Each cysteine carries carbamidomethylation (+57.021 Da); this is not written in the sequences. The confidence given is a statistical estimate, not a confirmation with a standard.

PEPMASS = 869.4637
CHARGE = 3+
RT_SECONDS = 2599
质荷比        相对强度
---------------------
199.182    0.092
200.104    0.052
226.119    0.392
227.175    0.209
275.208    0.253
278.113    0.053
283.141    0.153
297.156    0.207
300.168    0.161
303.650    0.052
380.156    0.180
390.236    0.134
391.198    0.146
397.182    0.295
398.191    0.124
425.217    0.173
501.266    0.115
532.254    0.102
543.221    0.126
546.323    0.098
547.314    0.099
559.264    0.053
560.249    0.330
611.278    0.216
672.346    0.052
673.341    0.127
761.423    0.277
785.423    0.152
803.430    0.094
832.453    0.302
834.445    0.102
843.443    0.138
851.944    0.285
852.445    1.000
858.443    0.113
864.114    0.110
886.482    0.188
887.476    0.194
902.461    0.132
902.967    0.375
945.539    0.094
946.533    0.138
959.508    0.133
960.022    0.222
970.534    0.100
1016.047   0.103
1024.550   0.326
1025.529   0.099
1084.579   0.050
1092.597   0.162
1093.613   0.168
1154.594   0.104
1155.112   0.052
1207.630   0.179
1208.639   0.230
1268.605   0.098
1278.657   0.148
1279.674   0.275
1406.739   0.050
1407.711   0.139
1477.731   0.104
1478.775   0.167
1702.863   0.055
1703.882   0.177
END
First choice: QK[Carbamyl]NYLLTPQAQADFLASQGVDKK, probability 0.90
Molecular formula: C115H184N32O37
Precursor mass error: +7.4 ppm
Intensity explained: 48%
Cleavages seen: 14 of 22
Neutral mass: 2605.369 Da
Stretches of unproven order: Q1-K2, N3-L6, Q9-A10, S17-Q18, G19-V20
Assigned peaks: b4-NH3 (560.249), y8 (832.453), b3-NH3 (397.182), y16²⁺ (851.944), y7 (761.423), y2 (275.208), y11 isotope (1208.639), internal PQAQAD (611.278), internal PQA (297.156), b7-NH3 (887.476), b7-H2O (886.482), y11 (1207.630), internal PQAQ (425.217), y10 (1092.597), b2 (300.168), b2-NH3 (283.141), b6-H2O (785.423), y12 (1278.657), internal NYL (391.198), y16-NH3²⁺ (843.443), y3 (390.236), y17²⁺ (902.461), b5-NH3 (673.341), b8²⁺ (501.266), y5 (546.323), b6 (803.430), y9 (945.539), y16 (1702.863), b4-H2O (559.264), b5-H2O (672.346), y13 (1406.739)

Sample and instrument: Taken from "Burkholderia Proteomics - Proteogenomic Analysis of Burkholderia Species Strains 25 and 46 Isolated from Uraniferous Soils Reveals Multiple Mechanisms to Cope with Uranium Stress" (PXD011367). Biological source: Burkholderia sp. H5.7(2011). Experimental condition: strain: SRS-46; genome: SAMN08567954; material: cells; treatment: uranyl nitrate; dose: 1000 µM uranium; time: 1 day; medium: 4 M medium with 0.04% yeast extract. Enzyme used for proteolysis: trypsin. Acquisition instrument: Q Exactive.